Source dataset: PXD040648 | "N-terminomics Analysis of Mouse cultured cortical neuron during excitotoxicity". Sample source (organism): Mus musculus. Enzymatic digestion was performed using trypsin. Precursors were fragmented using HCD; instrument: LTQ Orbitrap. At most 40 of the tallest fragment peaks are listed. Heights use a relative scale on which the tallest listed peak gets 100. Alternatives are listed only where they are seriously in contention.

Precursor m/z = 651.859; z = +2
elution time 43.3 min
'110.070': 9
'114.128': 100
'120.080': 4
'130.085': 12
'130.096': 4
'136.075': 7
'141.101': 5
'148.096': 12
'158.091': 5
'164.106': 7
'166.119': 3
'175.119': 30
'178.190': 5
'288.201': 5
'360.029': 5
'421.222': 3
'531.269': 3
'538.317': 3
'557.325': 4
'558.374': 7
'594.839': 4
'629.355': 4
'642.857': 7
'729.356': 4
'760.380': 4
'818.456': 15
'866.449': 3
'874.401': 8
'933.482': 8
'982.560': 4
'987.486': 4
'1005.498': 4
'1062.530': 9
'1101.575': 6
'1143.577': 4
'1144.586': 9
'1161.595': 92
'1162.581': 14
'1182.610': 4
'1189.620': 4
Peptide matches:
1) [+28.0313]-LVEDMENK[+28.0313]IR	probable
Chemical formula: C56H99N15O18S | Calculated mass: 1301.7013 Da | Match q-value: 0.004 | Source protein: F-actin-capping protein subunit beta (Capzb, P47757) | Species: Mus musculus | Order not shown by the fragments: M5-E6, N7-K8
Identified fragments: 114.128 (a1), 158.091 (y1-NH3), 175.119 (y1), 288.201 (y2), 558.374 (y4), 642.857 (parent-H2O 2+), 818.456 (y6), 933.482 (y7), 1062.530 (y8), 1143.577 (y9-H2O), 1161.595 (y9)